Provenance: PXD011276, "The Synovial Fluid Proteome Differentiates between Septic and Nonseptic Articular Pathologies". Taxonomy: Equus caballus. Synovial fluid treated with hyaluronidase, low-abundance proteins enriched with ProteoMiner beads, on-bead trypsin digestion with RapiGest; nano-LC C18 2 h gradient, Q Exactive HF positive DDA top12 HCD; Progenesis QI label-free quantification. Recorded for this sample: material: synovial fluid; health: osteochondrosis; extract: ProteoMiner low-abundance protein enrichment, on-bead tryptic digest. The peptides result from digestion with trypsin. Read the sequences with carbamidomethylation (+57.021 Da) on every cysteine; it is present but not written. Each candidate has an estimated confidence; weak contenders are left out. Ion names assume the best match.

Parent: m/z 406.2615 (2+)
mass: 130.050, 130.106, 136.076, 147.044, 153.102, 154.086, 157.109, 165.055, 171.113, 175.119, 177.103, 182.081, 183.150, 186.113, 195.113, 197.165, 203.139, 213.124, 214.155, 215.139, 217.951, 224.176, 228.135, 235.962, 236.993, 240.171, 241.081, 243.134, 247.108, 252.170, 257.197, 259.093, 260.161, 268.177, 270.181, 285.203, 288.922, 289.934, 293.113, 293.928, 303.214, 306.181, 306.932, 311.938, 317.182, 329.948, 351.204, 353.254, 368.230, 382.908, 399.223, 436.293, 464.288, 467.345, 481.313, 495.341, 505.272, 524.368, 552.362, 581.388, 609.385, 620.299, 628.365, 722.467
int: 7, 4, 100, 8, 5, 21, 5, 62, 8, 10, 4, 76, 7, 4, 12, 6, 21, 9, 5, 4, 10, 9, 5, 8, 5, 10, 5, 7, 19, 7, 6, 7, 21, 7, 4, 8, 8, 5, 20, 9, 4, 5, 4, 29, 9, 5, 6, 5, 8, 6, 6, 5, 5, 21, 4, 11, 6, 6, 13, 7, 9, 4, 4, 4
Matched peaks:
m/z 203.139: y2
m/z 268.177: b2-NH3
m/z 285.203: b2
m/z 581.388: a5
m/z 609.385: b5
m/z 722.467: b6
Leading candidate: RKNIPLA
P(correct): 85%
Other possibilities: n/a
Modifications: none
Error: +1.1 ppm
Share of listed intensity explained: 8%
Backbone bonds with an ion: 3 of 6
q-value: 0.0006
From protein: Solute carrier family 10 member 5 (SLC10A5, F6PK40)
Position in protein: 431-437
Taxon: Equus caballus
Measured neutral mass: 810.508 Da
Order not shown by the fragments: R1-K2, N3-P5